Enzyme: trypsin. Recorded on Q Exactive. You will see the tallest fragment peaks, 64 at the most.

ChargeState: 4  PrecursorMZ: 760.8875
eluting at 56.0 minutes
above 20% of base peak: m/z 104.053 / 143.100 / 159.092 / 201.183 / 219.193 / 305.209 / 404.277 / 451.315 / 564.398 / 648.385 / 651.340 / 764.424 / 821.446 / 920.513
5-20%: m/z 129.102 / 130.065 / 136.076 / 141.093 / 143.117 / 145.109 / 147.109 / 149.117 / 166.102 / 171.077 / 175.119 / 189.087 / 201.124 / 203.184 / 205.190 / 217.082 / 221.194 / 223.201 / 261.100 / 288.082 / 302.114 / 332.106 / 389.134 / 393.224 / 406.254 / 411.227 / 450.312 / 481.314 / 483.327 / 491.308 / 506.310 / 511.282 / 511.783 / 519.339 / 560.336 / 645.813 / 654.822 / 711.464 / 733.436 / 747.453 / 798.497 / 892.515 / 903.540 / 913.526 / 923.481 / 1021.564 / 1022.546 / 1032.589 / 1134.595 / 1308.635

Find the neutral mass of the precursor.
From (m/z − 1.00728) × 4 we get 3039.521 Da.

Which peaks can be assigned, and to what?
104.05 immonium M | 159.09 immonium W | 189.09 internal TD-CO | 201.12 internal VT | 217.08 internal TD | 288.08 internal DDG | 302.11 internal WD | 305.21 intact tag | 332.11 internal TDD | 404.28 b1 | 451.32 y1 | 491.31 b2 | 564.40 y2 | 651.34 b3 | 711.46 y3 | 764.42 b4 | 798.50 y4 | 821.45 b5 | 892.52 a6 | 913.53 y5 | 920.51 b6 | 1021.56 b7 | 1308.64 b10

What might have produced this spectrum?
(itraq8)-VSC(cam)LGVTDDGM(ox)AVATGSWDSFLK(itraq8) 0.95

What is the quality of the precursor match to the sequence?
The computed m/z is 760.8858; the error is therefore +2.2 ppm.

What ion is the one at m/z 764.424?
The peak at m/z 764.424 is assigned to b4, which represents the first 4 residues (VSCL), charge 1+.